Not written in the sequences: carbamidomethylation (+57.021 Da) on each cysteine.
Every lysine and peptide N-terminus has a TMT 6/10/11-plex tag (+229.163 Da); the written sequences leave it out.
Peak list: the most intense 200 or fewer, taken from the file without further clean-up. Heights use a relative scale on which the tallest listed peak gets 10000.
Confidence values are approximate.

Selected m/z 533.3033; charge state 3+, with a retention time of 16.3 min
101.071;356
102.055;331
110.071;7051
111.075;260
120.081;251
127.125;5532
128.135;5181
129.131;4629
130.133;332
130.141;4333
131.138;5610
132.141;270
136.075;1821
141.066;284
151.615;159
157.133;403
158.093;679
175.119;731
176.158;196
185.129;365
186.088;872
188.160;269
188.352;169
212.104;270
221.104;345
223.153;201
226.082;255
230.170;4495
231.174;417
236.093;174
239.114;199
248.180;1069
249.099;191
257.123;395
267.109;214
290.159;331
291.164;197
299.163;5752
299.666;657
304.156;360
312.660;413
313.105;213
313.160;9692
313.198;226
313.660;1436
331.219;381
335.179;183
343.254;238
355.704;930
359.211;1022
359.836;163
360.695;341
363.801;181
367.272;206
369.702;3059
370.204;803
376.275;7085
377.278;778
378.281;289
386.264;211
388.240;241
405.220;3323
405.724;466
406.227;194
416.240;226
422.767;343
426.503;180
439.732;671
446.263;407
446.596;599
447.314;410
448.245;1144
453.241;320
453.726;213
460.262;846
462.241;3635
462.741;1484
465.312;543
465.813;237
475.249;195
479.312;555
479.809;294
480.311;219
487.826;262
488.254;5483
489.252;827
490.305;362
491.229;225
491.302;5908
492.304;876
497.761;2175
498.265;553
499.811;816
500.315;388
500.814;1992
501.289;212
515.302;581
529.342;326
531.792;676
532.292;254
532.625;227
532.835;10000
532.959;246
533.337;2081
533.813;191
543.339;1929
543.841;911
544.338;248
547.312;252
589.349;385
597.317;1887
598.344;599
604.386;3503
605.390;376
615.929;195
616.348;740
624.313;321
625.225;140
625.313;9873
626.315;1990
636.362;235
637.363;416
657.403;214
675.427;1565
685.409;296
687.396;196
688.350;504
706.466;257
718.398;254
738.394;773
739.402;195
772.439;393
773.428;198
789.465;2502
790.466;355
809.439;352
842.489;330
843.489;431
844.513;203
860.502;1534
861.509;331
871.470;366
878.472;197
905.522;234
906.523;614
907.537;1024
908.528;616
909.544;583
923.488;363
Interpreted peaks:
102.055	E immonium
110.071	H immonium
111.075	H immonium iso1
127.125	reporter ion
128.135	reporter ion
129.131	reporter ion
130.133	reporter ion
130.141	reporter ion
131.138	reporter ion
132.141	reporter ion iso1
157.133	int LA-CO
158.093	int AN-CO
185.129	int LA
186.088	int AN
230.170	cleaved tag
231.174	cleaved tag iso1
239.114	int EH-CO
249.099	int EH-H2O
257.123	int ANA
267.109	int EH
304.156	b3-H2O^2+
313.160	b3^2+
313.660	b3^2+ iso1
331.219	a1
359.211	b1
360.695	b4-H2O^2+
369.702	b4^2+
370.204	b4^2+ iso1
376.275	y1
377.278	y1 iso1
378.281	y1 iso2
405.220	b5^2+
405.724	b5^2+ iso1
406.227	b5^2+ iso2
453.241	b6-H2O^2+
453.726	b6-NH3^2+
460.262	a2
462.241	b6^2+
462.741	b6^2+ iso1
488.254	b2
491.302	y2
492.304	y2 iso1
497.761	b7^2+
498.265	b7^2+ iso1
547.312	y8-NH3^2+
597.317	a3
604.386	y3
605.390	y3 iso1
625.313	b3
626.315	b3 iso1
675.427	y4
738.394	b4
739.402	b4 iso1
772.439	y5-NH3
789.465	y5
790.466	y5 iso1
809.439	b5
842.489	y6-H2O
860.502	y6
861.509	y6 iso1
Interpretation: EEHLANALDK
Estimated confidence: almost certain
Close rivals: none close
Mods: only the fixed ones | Theoretical neutral mass: 1596.8877 Da | Share of listed intensity explained: 68% | Bonds covered: 9 of 9 | Observed mass: 1596.888 Da

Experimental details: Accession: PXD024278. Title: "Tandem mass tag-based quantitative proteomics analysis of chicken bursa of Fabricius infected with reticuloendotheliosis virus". In terms of species, the sample is from Gallus gallus. Protein digestion was performed with trypsin. For these measurements the instrument was Q Exactive Plus and fragmentation was done by HCD.